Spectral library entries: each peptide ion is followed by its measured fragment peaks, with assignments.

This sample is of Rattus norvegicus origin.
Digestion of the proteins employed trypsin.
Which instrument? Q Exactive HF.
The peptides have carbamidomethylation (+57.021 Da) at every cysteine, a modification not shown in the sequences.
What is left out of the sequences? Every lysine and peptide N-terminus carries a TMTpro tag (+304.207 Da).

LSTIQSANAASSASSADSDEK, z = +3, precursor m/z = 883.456
Peak: 138.055 / 24
Peak: 159.076 / 41 (internal SA)
Peak: 186.087 / 48 (internal AN)
Peak: 198.087 / 38
Peak: 228.098 / 43
Peak: 230.170 / 30
Peak: 257.124 / 27 (internal ANA)
Peak: 273.119 / 46 (internal SAN)
Peak: 299.135 / 29
Peak: 305.214 / 34 (tag ion)
Peak: 323.225 / 23
Peak: 344.156 / 35 (internal SANA)
Peak: 388.288 / 22
Peak: 401.178 / 24 (internal QSAN)
Peak: 418.298 / 65 (b1)
Peak: 451.320 / 158 (y1)
Peak: 455.188 / 28
Peak: 505.330 / 38 (b2)
Peak: 562.352 / 33 (y2-H2O)
Peak: 580.362 / 156 (y2)
Peak: 588.367 / 53 (b3-H2O)
Peak: 606.378 / 180 (b3)
Peak: 691.467 / 31 (a4)
Peak: 695.389 / 103 (y3)
Peak: 701.451 / 87 (b4-H2O)
Peak: 718.460 / 19
Peak: 719.462 / 436 (b4)
Peak: 782.421 / 214 (y4)
Peak: 846.519 / 17
Peak: 847.520 / 387 (b5)
Peak: 879.436 / 27 (y5-H2O)
Peak: 897.448 / 254 (y5)
Peak: 916.542 / 188 (b6-H2O)
Peak: 934.553 / 210 (b6)
Peak: 968.485 / 165 (y6)
Peak: 987.579 / 234 (b7-H2O)
Peak: 1005.590 / 190 (b7)
Peak: 1037.507 / 24 (y7-H2O)
Peak: 1055.518 / 164 (y7)
Peak: 1074.611 / 19
Peak: 1087.583 / 17
Peak: 1100.619 / 23
Peak: 1102.607 / 20 (b8-NH3)
Peak: 1106.527 / 20
Peak: 1119.632 / 166 (b8)
Peak: 1124.539 / 35 (y8-H2O)
Peak: 1142.550 / 254 (y8)
Peak: 1171.656 / 26
Peak: 1173.645 / 43 (b9-NH3)
Peak: 1190.670 / 999 (b9)
Peak: 1213.586 / 80 (y9)
Peak: 1216.684 / 20
Peak: 1244.681 / 56 (b10-NH3)
Peak: 1261.708 / 122 (b10)
Peak: 1282.611 / 21 (y10-H2O)
Peak: 1300.620 / 78 (y10)
Peak: 1331.715 / 22 (b11-NH3)
Peak: 1348.739 / 34 (b11)
Peak: 1369.638 / 27 (y11-H2O)
Peak: 1387.651 / 95 (y11)
Peak: 1417.759 / 20 (b12-H2O)
Peak: 1458.688 / 42 (y12)
Peak: 1700.913 / 56
Peak: 2647.380 / 38
Probability correct: 0.99

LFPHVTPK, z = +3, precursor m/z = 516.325
Peak: 110.071 / 245 (immonium H)
Peak: 120.081 / 141 (immonium F)
Peak: 136.076 / 21
Peak: 159.092 / 18
Peak: 166.061 / 15
Peak: 175.119 / 23
Peak: 201.123 / 13 (internal VT)
Peak: 207.124 / 67 (internal PH-CO)
Peak: 230.170 / 39
Peak: 233.180 / 20
Peak: 235.119 / 56 (internal PH)
Peak: 237.135 / 12 (internal HV)
Peak: 305.214 / 66 (tag ion)
Peak: 323.225 / 39
Peak: 334.187 / 12 (internal PHV)
Peak: 388.234 / 12
Peak: 388.288 / 31
Peak: 390.304 / 39 (a1)
Peak: 404.283 / 12
Peak: 418.298 / 242 (b1)
Peak: 440.283 / 35
Peak: 451.320 / 201 (y1)
Peak: 461.304 / 10
Peak: 503.351 / 15
Peak: 522.356 / 16
Peak: 537.372 / 47 (a2)
Peak: 548.373 / 465 (y2)
Peak: 564.364 / 13
Peak: 565.367 / 999 (b2)
Peak: 603.416 / 14
Peak: 605.394 / 21
Peak: 631.410 / 24 (y3-H2O)
Peak: 637.383 / 34
Peak: 649.420 / 155 (y3)
Peak: 662.420 / 118 (b3)
Peak: 697.371 / 16
Peak: 732.494 / 16
Peak: 748.489 / 53 (y4)
Peak: 755.490 / 21
Peak: 771.484 / 213 (a4)
Peak: 772.431 / 18
Peak: 789.440 / 10
Peak: 799.478 / 278 (b4)
Peak: 870.552 / 40 (a5)
Peak: 885.548 / 16 (y5)
Peak: 898.548 / 13 (b5)
Peak: 981.586 / 33 (b6-H2O)
Peak: 999.594 / 27 (b6)
Peak: 1269.668 / 15
Probability correct: 0.99

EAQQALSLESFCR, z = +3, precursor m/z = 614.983
Peak: 110.071 / 190
Peak: 120.081 / 140 (immonium F)
Peak: 136.076 / 93
Peak: 155.081 / 37
Peak: 158.092 / 37 (y1-NH3)
Peak: 173.128 / 105 (internal LS-CO)
Peak: 175.119 / 129 (y1)
Peak: 200.103 / 89 (internal AQ)
Peak: 201.123 / 68 (internal LS)
Peak: 230.170 / 104
Peak: 233.180 / 46
Peak: 240.098 / 96
Peak: 253.149 / 63
Peak: 305.214 / 131 (tag ion)
Peak: 311.135 / 43
Peak: 318.123 / 120 (y2-NH3)
Peak: 323.225 / 91
Peak: 335.150 / 44 (y2)
Peak: 388.288 / 56
Peak: 406.262 / 90 (a1)
Peak: 418.299 / 57
Peak: 434.257 / 434 (b1)
Peak: 440.283 / 69
Peak: 451.320 / 386
Peak: 465.192 / 47 (y3-NH3)
Peak: 468.278 / 38
Peak: 477.300 / 40 (a2)
Peak: 482.218 / 64 (y3)
Peak: 487.284 / 80 (b2-H2O)
Peak: 505.294 / 614 (b2)
Peak: 522.321 / 276
Peak: 564.404 / 155
Peak: 569.250 / 349 (y4)
Peak: 604.363 / 51
Peak: 605.359 / 108 (a3)
Peak: 633.353 / 999 (b3)
Peak: 650.379 / 144
Peak: 651.401 / 42
Peak: 666.415 / 126
Peak: 677.488 / 42
Peak: 680.283 / 42 (y5-H2O)
Peak: 698.293 / 427 (y5)
Peak: 732.418 / 176
Peak: 744.383 / 59 (b4-NH3)
Peak: 761.411 / 505 (b4)
Peak: 779.499 / 97
Peak: 804.453 / 37 (a5)
Peak: 811.377 / 287 (y6)
Peak: 815.420 / 81 (b5-NH3)
Peak: 819.453 / 122
Peak: 824.556 / 58
Peak: 832.449 / 426 (b5)
Peak: 845.506 / 47
Peak: 880.394 / 68 (y7-H2O)
Peak: 898.408 / 886 (y7)
Peak: 945.533 / 36 (b6)
Peak: 993.479 / 44 (y8-H2O)
Peak: 1011.493 / 407 (y8)
Peak: 1014.554 / 82 (b7-H2O)
Peak: 1068.674 / 382
Peak: 1074.693 / 435
Peak: 1082.530 / 178 (y9)
Peak: 1104.651 / 74
Peak: 1229.809 / 567
Probability correct: 0.99